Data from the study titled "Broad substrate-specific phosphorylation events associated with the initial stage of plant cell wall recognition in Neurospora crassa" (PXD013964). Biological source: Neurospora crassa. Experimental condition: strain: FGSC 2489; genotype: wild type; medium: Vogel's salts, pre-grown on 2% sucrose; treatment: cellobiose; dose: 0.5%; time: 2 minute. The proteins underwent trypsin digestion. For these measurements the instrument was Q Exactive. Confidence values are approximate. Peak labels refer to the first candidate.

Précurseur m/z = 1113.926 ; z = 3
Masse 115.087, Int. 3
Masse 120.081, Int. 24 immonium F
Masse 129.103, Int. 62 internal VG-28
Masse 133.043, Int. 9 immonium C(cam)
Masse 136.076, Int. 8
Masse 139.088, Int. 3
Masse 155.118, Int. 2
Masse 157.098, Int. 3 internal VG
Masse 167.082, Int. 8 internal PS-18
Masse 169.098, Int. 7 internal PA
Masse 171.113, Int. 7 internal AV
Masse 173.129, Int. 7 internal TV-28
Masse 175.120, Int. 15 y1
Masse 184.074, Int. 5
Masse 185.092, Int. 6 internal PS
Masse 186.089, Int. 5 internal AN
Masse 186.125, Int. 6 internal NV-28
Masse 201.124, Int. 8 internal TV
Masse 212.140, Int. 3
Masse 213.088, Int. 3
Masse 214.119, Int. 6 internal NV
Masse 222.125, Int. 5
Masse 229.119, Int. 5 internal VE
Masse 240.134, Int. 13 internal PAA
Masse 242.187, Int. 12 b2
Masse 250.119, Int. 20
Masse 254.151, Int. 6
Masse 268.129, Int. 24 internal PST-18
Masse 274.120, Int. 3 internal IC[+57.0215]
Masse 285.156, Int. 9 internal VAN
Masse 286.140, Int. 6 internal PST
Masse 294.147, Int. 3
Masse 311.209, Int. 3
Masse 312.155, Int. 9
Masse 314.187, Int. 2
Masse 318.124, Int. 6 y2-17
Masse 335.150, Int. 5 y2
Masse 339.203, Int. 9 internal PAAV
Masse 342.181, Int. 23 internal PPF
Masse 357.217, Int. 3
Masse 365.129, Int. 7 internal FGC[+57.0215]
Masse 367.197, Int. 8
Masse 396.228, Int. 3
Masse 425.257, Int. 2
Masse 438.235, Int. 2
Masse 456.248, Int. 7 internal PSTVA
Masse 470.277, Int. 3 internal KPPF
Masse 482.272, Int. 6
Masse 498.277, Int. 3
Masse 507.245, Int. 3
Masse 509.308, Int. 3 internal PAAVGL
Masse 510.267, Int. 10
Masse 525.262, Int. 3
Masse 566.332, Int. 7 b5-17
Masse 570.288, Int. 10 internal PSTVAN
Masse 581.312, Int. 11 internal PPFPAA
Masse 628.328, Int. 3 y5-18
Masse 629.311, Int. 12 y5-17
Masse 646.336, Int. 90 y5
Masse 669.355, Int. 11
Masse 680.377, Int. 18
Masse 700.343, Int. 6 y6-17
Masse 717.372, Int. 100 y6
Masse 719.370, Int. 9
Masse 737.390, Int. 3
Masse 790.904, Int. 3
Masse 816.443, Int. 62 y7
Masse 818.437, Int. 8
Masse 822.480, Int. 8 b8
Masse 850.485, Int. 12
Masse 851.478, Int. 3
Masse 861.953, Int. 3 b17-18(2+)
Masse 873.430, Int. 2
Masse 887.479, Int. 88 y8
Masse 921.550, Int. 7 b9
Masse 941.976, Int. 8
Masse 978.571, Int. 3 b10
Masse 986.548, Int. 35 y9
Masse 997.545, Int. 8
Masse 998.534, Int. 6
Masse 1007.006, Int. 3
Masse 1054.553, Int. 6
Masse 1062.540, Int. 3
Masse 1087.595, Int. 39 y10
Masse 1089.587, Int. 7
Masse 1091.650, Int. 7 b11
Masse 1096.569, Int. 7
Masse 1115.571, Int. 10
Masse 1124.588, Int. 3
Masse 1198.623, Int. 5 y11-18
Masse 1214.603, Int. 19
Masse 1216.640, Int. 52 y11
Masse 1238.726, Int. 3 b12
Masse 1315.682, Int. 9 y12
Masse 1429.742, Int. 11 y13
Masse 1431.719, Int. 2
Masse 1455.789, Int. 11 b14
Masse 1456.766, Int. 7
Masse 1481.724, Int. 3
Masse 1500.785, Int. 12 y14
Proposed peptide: LKPPFPAAVGLFGC[+57.0215]PSTVANVETVAVAPTIC[+57.0215]R
Estimated confidence: 99%
Chemical formula: C151H243N39O42S2 | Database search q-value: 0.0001 | Species: Neurospora crassa | Observed mass: 3338.756 Da